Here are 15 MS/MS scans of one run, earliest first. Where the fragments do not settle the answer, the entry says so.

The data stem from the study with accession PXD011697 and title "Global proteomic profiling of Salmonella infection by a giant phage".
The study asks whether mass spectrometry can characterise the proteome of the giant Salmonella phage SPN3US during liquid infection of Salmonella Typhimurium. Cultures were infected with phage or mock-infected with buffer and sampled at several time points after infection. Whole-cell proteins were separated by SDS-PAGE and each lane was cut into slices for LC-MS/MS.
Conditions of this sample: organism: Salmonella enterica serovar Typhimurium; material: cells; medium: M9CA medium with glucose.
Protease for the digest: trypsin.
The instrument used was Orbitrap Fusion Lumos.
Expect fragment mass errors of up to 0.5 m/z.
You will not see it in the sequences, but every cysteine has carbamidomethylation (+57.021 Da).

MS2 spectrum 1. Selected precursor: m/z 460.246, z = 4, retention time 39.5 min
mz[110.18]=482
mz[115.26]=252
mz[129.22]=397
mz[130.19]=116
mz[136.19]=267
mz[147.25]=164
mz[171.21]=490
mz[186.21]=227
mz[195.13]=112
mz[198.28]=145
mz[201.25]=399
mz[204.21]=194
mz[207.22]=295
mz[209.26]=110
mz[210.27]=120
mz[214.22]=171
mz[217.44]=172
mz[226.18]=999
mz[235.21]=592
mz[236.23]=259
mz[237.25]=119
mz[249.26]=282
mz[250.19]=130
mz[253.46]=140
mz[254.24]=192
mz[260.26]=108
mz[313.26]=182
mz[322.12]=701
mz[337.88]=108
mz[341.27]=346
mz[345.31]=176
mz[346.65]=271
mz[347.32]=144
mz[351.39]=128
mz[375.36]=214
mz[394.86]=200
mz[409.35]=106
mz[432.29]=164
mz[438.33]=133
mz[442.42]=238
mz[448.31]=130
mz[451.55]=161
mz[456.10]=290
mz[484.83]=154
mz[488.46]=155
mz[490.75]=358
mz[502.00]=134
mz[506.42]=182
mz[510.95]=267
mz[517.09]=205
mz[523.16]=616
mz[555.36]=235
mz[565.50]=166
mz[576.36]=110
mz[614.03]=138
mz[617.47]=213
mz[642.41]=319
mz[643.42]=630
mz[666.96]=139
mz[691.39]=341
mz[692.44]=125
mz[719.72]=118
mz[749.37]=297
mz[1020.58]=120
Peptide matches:
1. (+42.01)-TKPHVNVGTIGHVDHGK, 0.85
Precursor neutral mass: 1836.955 Da
What each peak is:
imm. H 110.18
y1-H2O 129.22
y1 147.25
y3++ 171.21
y2-H2O 186.21
y2 204.21
y9+++ 322.12
y3 or a3 341.27
y7++ 375.36
b8++ or y4-H2O 438.33
y14+++ 490.75
b4 506.42
y10++ 510.95
y15+++ 523.16
y5 555.36
y12++ 617.47
b12++ 642.41
y13++ 666.96
y7 749.37
y10 1020.58

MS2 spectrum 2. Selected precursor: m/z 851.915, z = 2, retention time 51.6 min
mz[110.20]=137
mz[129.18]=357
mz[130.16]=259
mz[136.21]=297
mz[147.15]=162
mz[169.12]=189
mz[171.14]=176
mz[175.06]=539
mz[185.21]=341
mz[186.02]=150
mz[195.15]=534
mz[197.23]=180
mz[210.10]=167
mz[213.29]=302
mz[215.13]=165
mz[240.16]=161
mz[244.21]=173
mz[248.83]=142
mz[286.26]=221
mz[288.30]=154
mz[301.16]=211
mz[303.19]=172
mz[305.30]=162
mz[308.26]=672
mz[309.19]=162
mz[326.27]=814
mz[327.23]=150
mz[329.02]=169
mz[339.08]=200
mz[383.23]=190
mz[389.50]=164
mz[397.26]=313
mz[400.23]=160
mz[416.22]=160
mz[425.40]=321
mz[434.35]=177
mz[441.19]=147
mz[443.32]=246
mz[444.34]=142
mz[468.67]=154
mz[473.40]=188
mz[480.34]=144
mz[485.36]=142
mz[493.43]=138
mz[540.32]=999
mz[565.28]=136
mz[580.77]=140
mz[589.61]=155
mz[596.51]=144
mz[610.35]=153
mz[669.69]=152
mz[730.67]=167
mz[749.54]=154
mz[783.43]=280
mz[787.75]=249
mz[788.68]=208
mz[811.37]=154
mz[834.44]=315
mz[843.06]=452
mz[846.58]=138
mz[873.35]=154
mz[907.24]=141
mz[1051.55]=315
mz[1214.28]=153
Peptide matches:
1. (+26.02)-VSLVYGQM(+15.99)NEPPGNR, 0.90
Precursor neutral mass: 1701.815 Da
What each peak is:
imm. Y 136.21
y1 175.06
a2 185.21
b2-H2O 195.15
b2 213.29
b3-H2O 308.26
b3 326.27
b4 425.40
y4 443.32
y5 540.32
y7 783.43
parent-H2O++ 843.06

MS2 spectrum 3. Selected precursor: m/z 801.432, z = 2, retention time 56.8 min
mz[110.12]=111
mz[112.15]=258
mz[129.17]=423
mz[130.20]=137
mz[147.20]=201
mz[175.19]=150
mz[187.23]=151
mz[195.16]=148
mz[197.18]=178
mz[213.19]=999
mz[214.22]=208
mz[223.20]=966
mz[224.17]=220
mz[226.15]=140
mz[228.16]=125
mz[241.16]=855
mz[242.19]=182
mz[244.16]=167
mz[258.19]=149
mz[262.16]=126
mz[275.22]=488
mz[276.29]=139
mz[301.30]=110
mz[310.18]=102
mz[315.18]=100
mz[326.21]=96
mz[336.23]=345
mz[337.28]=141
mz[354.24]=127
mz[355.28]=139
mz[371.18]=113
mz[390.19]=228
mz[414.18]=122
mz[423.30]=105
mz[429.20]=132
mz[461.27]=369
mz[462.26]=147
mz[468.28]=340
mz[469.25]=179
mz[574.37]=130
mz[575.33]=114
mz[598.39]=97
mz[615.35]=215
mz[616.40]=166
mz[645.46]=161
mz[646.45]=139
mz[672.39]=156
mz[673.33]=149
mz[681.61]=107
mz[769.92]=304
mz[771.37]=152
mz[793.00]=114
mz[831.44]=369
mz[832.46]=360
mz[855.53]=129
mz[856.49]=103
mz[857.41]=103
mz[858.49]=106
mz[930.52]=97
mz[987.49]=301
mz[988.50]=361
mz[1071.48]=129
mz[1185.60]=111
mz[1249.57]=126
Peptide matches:
1. (+26.02)-ITLNM(+15.99)GVGEAIADKK, 0.85
Precursor neutral mass: 1600.849 Da
What each peak is:
a1 112.15
y1-H2O 129.17
y1 147.20
a2 213.19
b2-H2O 223.20
b2 241.16
y2-NH3 258.19
y2 275.22
a3 326.21
b3-H2O 336.23
b3 354.24
y3 390.19
y4 461.27
y4 isotope 462.26
b4 468.28
y5 574.37
b5-NH3 598.39
b5 615.35
y6 645.46
b6 672.39
y13++ 681.61
b7 771.37
y8 831.44
y9 930.52
y10 987.49

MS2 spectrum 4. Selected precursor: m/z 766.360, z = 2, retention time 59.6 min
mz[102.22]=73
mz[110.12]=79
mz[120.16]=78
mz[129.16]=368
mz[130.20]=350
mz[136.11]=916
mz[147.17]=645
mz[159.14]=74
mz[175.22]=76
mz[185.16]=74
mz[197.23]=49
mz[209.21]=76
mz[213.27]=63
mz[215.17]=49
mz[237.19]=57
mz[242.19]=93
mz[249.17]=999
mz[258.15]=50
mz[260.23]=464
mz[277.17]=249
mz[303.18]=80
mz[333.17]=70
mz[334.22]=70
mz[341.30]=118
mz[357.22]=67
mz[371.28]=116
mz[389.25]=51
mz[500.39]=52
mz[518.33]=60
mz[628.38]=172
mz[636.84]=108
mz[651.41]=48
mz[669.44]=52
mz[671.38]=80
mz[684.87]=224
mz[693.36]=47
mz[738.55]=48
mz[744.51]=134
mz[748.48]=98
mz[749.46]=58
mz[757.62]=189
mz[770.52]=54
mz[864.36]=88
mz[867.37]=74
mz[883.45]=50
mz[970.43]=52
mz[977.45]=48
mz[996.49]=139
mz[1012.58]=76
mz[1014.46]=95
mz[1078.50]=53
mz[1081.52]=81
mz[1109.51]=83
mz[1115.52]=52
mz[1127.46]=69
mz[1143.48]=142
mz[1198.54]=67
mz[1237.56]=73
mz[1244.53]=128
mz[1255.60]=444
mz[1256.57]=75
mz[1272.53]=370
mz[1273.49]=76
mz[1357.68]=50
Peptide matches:
1. YLGGEELTEEEIK + a sodium ion in place of a proton (+21.982 Da) (site open), 0.90
Precursor neutral mass: 1530.705 Da
What each peak is:
y1-H2O 129.16
y1 147.17
y2-H2O 242.19
a2 249.17
y2 260.23
b2 277.17
b3 334.22
y3-H2O 371.28
y3 389.25
y4-H2O 500.39
y4 518.33
y11++ 628.38
y5-H2O 651.41
y5 669.44
y12++ 684.87
b7-H2O 744.51
parent-H2O++ 757.62
y6 770.52
y7 883.45
b9-H2O 996.49
y8 1012.58
b9 1014.46
a10 1115.52
b10 1143.48
y10 1198.54
y11-H2O 1237.56
a11 1244.53
y11 1255.60
y11 isotope 1256.57
b11 1272.53
b11 isotope 1273.49
a12 1357.68

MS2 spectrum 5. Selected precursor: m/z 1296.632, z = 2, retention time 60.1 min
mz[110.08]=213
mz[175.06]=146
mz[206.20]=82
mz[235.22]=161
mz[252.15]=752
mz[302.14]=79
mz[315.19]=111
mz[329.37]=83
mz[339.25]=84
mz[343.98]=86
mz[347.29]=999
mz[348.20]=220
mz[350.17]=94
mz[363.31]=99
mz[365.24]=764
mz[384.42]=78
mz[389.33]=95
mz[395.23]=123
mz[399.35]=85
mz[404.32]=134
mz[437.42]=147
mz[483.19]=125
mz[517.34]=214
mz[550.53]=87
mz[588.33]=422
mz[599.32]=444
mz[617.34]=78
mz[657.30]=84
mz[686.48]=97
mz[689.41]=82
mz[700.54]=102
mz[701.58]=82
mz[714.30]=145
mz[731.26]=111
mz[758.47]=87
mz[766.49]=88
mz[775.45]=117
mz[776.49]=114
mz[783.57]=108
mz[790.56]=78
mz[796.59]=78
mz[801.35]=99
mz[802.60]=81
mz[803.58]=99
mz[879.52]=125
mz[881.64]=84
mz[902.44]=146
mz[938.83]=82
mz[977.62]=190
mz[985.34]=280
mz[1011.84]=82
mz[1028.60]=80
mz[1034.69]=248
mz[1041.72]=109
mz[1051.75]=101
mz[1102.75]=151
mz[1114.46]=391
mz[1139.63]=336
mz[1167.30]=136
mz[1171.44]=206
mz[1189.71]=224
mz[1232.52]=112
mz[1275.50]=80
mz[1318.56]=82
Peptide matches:
1. HNLPHN(+0.98)SLNFVFHGGSGSTAQEIK, 0.95
Precursor neutral mass: 2591.249 Da
What each peak is:
b2-NH3 235.22
b2 252.15
b3-H2O 347.29
b3 365.24
y3 389.33
y4 517.34
y5 588.33
b5 599.32
y6 689.41
b6 714.30
y7-H2O 758.47
y7 776.49
b7 801.35
y10 977.62
b9 1028.60
y11 1034.69
b21++ 1102.75
y21++ 1114.46
b22++ 1167.30
y13 1318.56

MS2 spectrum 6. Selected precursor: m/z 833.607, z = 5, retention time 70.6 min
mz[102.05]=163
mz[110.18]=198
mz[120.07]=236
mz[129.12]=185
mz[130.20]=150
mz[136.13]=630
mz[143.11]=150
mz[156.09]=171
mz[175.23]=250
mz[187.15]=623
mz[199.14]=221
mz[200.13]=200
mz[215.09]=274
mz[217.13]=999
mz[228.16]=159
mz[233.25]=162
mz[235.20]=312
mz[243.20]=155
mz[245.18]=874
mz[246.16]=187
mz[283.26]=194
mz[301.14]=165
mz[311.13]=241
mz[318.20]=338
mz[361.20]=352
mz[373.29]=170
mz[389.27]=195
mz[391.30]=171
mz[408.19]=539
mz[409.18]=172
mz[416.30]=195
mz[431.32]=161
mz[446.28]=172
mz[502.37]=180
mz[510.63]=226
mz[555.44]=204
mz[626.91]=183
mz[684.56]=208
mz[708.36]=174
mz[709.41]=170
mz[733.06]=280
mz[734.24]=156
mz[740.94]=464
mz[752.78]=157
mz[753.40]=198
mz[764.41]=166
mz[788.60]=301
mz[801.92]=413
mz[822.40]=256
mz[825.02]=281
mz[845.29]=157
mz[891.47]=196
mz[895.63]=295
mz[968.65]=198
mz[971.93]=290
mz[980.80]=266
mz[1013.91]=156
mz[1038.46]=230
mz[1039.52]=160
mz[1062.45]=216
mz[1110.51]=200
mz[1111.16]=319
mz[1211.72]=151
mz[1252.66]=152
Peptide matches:
1. YPTAGSSSASEAQPFYVNSPYGITLAHN(+0.98)GNLTNAHELRK, 0.85
Precursor neutral mass: 4162.999 Da
What each peak is:
imm. H 110.18
imm. F 120.07
y1-H2O 129.12
imm. Y 136.13
b4++ 217.13
a2 233.25
b2-H2O 243.20
y3 416.30
y11++ 626.91
y12++ 684.56
y20+++ 740.94
y6 753.40
y14++ 788.60
b9 822.40
b10-H2O 891.47
y8 968.65
y18++ 980.80
b11 1038.46
b11 isotope 1039.52
y19++ 1062.45
y20++ 1110.51
y11 1252.66

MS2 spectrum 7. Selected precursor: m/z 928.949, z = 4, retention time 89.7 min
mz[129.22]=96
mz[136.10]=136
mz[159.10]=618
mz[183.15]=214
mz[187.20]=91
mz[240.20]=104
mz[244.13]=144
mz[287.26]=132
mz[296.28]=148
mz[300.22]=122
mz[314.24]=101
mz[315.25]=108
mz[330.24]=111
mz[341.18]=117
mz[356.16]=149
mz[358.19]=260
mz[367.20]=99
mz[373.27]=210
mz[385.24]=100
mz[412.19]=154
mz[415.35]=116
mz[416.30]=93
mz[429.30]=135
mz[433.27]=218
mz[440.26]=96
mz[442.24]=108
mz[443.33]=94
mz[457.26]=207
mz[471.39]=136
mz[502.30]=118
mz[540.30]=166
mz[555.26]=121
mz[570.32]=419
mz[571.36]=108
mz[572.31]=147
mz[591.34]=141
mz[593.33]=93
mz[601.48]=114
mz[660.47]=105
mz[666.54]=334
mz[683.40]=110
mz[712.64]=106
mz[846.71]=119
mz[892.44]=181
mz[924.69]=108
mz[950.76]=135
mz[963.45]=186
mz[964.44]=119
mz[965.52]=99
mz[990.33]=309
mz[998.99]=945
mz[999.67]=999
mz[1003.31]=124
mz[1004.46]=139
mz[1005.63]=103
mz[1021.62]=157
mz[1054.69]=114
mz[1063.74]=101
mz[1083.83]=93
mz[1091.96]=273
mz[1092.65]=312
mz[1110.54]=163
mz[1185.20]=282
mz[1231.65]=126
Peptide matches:
1. N(+0.98)GNAVDYQTGPIIWGEPGTNGQHAFYQLIHQGTK, 0.70
2. NGN(+0.98)AVDYQTGPIIWGEPGTNGQHAFYQLIHQGTK, 0.20
Positional isomers that this scan does not fully resolve.
Precursor neutral mass: 3711.767 Da
What each peak is (first sequence):
imm. Y 136.10
imm. W 159.10
y3-H2O or b3 287.26
a4 330.24
b4-NH3 341.18
b4 358.19
a5 429.30
y4 433.27
b5-NH3 440.26
b5 457.26
b6-NH3 555.26
y5 570.32
y5 isotope 571.36
b6 572.31
y18+++ 666.54
y6 683.40
y17++ 950.76
y18++ 998.99
b10-NH3 1004.46
b10-NH3 isotope 1005.63
b10 1021.62
y19-H2O++ 1054.69
y19++ 1063.74
y20++ 1091.96
y21++ 1185.20
b12 1231.65

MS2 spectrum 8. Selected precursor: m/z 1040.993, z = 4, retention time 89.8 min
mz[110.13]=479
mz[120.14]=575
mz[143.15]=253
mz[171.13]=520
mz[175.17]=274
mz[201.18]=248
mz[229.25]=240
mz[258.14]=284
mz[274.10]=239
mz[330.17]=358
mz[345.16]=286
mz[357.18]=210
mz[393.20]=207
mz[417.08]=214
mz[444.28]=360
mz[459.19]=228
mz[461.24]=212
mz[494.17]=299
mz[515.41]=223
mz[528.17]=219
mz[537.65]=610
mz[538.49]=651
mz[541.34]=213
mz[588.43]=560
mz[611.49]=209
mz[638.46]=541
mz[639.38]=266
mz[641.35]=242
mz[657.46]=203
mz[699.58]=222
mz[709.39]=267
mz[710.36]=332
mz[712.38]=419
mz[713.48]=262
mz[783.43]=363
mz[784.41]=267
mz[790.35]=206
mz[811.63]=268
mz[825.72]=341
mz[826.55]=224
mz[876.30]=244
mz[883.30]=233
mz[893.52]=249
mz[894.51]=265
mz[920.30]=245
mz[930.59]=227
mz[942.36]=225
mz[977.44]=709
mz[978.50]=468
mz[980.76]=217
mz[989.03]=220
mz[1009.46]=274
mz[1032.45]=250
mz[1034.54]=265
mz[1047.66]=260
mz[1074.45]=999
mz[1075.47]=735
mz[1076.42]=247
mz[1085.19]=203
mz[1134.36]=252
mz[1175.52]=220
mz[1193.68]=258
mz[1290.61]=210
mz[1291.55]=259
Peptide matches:
1. VASGEAGGITQHIGAYHVETDN(+0.98)GMITFLDTPGHAAFTSMR, 0.70
2. VASGEAGGITQHIGAYHVETDNGMITFLDTPGHAAFTSMR isolated at M+1, 0.05
Deamidation and a 13C precursor both add about 1 Da.
Precursor neutral mass: 4159.943 Da
What each peak is (first sequence):
imm. H 110.13
imm. F 120.14
a2 143.15
b2 171.13
y1 175.17
b3 258.14
y3 393.20
b5 444.28
y4 494.17
y11++ 588.43
b13++ 611.49
y5 641.35
y6 712.38
y7 783.43
b17++ 825.72
b27+++ or y8 920.30
y9 977.44
y9 isotope 978.50
y19++ 1034.54
b21++ 1047.66
y10 1074.45
y10 isotope 1075.47
y11 1175.52
a13 1193.68
y12 1290.61

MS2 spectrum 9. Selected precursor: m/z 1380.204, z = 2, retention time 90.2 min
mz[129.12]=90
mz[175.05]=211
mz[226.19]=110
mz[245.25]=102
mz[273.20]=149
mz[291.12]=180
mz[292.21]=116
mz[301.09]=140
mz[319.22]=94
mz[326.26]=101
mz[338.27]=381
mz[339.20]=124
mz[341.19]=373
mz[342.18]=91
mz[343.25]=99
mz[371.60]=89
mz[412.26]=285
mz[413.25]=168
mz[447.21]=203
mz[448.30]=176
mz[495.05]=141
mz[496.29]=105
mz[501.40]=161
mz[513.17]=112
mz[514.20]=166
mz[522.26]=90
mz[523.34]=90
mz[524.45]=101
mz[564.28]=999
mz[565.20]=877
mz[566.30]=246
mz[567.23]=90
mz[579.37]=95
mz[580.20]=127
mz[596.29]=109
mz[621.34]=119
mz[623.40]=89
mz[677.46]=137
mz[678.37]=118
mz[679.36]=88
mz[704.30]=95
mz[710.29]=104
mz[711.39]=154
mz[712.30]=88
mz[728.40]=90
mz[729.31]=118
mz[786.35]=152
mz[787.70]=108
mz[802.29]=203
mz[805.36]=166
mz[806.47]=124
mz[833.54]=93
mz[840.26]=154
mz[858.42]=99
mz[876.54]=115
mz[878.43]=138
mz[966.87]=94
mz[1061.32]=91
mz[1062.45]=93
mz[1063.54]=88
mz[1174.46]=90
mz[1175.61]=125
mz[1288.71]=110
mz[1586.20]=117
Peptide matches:
1. (+43.01)-LYQPQDATTNPSLILNAAQIPEYR, 0.35
Precursor neutral mass: 2758.393 Da
What each peak is:
a1 129.12
y1 175.05
y2 338.27
b3 448.30
y4 564.28
y5 677.46
y6 805.36
y7 876.54
b10 1175.61

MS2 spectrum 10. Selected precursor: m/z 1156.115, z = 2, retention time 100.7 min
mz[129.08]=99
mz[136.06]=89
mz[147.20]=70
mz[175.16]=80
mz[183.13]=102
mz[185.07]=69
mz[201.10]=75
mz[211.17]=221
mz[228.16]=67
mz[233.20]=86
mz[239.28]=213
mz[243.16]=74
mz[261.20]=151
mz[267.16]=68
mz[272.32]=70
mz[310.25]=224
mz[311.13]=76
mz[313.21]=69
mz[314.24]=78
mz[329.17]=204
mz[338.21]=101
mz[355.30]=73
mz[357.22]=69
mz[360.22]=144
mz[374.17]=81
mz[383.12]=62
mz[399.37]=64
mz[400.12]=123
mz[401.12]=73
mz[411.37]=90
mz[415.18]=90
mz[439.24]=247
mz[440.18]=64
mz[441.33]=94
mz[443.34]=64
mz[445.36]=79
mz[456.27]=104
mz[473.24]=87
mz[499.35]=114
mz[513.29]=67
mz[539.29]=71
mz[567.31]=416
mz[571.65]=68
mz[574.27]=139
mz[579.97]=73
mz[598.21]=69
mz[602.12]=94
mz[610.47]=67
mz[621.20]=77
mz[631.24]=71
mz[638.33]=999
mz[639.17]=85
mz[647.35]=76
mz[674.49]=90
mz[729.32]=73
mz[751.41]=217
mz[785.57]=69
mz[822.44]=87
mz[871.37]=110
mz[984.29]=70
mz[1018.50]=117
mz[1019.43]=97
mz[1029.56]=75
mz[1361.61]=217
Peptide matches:
1. (+26.02)-VLAEQALAQPTTDELMTLVNK, 0.90
Precursor neutral mass: 2310.215 Da
What each peak is:
y1-H2O 129.08
y1 147.20
a2 211.17
b2 239.28
y2-H2O 243.16
y2 261.20
b3 310.25
y3 360.22
b4 439.24
b4 isotope 440.18
y4-NH3 456.27
y4 473.24
a5 539.29
b5 567.31
y5 574.27
a6 610.47
b6-NH3 621.20
b6 638.33
b6 isotope 639.17
b7 751.41
b8 822.44
b10-H2O 1029.56
y12 1361.61

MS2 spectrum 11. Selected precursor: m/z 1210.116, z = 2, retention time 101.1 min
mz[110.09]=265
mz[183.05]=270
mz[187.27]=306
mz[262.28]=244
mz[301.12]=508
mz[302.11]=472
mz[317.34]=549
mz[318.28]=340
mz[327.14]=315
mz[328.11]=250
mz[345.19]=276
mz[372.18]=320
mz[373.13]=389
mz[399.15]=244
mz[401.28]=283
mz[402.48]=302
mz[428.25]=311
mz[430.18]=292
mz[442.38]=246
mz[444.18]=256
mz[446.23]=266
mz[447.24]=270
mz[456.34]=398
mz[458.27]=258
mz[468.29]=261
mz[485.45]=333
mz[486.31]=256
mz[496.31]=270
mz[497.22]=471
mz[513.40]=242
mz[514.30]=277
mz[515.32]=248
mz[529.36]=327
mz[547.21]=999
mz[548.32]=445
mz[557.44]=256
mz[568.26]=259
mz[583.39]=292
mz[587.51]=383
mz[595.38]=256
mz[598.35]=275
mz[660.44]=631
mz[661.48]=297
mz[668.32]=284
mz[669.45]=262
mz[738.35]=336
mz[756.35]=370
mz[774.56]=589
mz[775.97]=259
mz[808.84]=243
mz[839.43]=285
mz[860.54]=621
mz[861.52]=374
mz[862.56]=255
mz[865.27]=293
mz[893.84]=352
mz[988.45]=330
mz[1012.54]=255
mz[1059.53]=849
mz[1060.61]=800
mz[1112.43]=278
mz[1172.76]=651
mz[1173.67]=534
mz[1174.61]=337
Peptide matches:
1. AN(+0.98)DAAGDGTTTATVLAQSIITEGLK, 0.95
Precursor neutral mass: 2418.217 Da
What each peak is:
b2 187.27
y3 317.34
a4 345.19
b4 373.13
b5 444.18
y4 446.23
y5 547.21
y5 isotope 548.32
b7-H2O 598.35
y6 660.44
y6 isotope 661.48
b9-H2O 756.35
y8 860.54
y8 isotope 861.52
y9 988.45
y10 1059.53
y11 1172.76
y11 isotope 1173.67

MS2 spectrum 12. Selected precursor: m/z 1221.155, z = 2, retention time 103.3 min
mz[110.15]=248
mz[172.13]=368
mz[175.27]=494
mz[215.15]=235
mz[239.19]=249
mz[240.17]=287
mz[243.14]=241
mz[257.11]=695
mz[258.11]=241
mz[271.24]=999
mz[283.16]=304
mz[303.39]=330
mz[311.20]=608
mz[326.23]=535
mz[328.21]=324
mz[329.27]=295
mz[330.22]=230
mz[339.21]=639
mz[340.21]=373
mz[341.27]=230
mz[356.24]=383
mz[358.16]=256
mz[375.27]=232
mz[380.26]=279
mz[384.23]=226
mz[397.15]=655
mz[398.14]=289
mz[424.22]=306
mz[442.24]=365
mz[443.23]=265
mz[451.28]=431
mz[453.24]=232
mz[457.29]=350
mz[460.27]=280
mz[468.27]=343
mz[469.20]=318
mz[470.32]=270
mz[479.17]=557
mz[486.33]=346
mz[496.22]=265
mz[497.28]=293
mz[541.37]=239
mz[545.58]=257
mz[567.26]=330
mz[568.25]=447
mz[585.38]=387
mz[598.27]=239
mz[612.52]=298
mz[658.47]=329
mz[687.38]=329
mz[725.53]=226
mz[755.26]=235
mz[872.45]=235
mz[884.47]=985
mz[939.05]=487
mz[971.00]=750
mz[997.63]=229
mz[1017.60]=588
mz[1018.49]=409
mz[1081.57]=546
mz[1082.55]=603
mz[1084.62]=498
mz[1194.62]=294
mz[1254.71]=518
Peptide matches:
1. GNVIDPLDM(+15.99)VDGISLPELLEKR isolated at M+2, 0.90
Precursor neutral mass: 2440.295 Da (M+2 peak)
What each peak is:
b2 172.13
y1 175.27
a3 243.14
b3 271.24
y2 303.39
b4 384.23
y5 658.47
y7 884.47
y17++ 971.00
y8 997.63
y9 1084.62
y11 1254.71

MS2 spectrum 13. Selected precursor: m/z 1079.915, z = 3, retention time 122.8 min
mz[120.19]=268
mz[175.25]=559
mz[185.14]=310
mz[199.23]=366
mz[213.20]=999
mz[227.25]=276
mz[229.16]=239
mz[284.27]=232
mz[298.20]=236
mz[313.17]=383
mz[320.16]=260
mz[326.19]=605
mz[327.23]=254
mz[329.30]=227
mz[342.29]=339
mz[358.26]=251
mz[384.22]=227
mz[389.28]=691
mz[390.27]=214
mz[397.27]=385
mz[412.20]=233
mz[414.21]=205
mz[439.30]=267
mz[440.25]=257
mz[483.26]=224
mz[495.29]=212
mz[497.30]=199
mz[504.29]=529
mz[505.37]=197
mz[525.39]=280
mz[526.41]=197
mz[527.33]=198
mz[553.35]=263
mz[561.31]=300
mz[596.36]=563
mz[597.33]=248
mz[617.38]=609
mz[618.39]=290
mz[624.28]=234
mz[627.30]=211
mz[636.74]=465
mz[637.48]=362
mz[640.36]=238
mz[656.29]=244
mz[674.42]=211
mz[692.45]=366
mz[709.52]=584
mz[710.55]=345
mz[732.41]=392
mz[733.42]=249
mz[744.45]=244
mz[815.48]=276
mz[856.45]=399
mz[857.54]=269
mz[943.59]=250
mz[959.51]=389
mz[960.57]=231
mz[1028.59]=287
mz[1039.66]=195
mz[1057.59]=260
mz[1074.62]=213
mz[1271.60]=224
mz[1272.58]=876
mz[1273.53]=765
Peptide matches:
1. VLLAQALFSNPDILLLDEPTN(+0.98)NLDIDTIR, 0.75
2. VLLAQALFSNPDILLLDEPTNN(+0.98)LDIDTIR, 0.20
Positional isomers that this scan does not fully resolve.
Precursor neutral mass: 3236.723 Da
What each peak is (first sequence):
imm. F 120.19
y1 175.25
a2 185.14
b2 213.20
a3 298.20
b3 326.19
y3 389.28
y3 isotope 390.27
b4 397.27
y4 504.29
y4 isotope 505.37
b5 525.39
b6 596.36
b6 isotope 597.33
y5 617.38
y5 isotope 618.39
b7-NH3 692.45
b7 709.52
b7 isotope 710.55
y6 732.41
y14++ 815.48
b8 856.45
b8 isotope 857.54
b9 943.59
y8 959.51
y8 isotope 960.57
b10-H2O 1039.66
b10 1057.59
y9 1074.62
y11 1272.58
y11 isotope 1273.53

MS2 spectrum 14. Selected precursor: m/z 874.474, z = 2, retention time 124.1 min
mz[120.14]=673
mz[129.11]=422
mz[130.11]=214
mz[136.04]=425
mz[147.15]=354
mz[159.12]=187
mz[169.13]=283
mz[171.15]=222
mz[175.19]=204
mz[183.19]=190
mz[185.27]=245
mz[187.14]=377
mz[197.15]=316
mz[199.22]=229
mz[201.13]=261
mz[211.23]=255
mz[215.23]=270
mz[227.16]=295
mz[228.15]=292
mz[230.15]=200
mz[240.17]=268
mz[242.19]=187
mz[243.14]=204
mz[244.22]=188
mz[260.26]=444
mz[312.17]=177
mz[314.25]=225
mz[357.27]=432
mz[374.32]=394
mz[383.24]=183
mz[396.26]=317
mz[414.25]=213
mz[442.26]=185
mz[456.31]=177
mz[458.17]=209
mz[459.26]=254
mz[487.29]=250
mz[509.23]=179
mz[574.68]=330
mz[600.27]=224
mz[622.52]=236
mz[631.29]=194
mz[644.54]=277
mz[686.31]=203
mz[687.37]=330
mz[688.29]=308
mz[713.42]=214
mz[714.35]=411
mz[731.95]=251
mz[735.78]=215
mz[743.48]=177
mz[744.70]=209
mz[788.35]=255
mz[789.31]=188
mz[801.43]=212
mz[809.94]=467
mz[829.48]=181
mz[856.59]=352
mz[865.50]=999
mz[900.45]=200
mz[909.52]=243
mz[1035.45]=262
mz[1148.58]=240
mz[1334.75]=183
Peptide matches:
1. EGVQEDILEILLNLK with a sodium ion in place of a proton (+21.982 Da); the site is not settled, 0.90
Precursor neutral mass: 1746.933 Da
What each peak is:
y1-H2O 129.11
y1 147.15
a2 159.12
b2-H2O 169.13
b2 187.14
y2-H2O 242.19
y2-NH3 243.14
y2 260.26
y3-NH3 357.27
y3 374.32
b4-H2O 396.26
b4 414.25
y4 487.29
y6 713.42
y12++ 731.95
y14++ 809.94
parent-H2O++ 865.50
b9 1035.45
b10 1148.58
y11 1334.75

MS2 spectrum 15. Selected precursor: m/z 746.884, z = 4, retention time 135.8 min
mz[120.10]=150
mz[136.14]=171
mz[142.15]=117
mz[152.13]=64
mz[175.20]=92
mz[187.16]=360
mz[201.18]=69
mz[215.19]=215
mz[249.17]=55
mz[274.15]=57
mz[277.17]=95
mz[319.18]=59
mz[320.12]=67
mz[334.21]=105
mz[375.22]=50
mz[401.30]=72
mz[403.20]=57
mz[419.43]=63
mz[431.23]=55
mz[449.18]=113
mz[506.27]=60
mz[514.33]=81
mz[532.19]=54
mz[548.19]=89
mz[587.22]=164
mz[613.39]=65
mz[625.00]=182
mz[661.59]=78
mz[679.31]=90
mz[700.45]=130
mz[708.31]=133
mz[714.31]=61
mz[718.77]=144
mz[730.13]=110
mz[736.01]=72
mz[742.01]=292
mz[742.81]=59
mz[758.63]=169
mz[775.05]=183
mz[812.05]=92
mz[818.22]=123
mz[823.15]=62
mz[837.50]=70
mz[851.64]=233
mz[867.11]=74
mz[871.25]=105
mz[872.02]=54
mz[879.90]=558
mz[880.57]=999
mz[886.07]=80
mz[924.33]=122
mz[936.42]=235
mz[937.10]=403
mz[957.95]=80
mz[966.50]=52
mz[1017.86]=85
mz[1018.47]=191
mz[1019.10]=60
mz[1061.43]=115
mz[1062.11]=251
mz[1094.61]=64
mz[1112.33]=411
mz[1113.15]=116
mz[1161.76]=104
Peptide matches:
1. LTN(+0.98)GFEVTSYIGGEGHNLQEHSVILIR, 0.85
Precursor neutral mass: 2983.507 Da
What each peak is:
imm. F 120.10
imm. Y 136.14
y1 175.20
a2 187.16
y3++ 201.18
b2 215.19
y3 401.30
y7++ 419.43
y4 514.33
y16+++ 587.22
y5 613.39
y17+++ 625.00
y18+++ 679.31
y6 700.45
y19+++ 708.31
y12++ 730.13
y20+++ 742.01
y13++ 758.63
y21+++ 775.05
y14++ 823.15
y7 837.50
y15++ 851.64
y23+++ 867.11
y16++ 879.90
y24+++ 886.07
y25+++ 924.33
y17++ 936.42
y26+++ 957.95
y8 966.50
y18++ 1018.47
y19++ 1061.43
y9 1094.61
y20++ 1112.33
y21++ 1161.76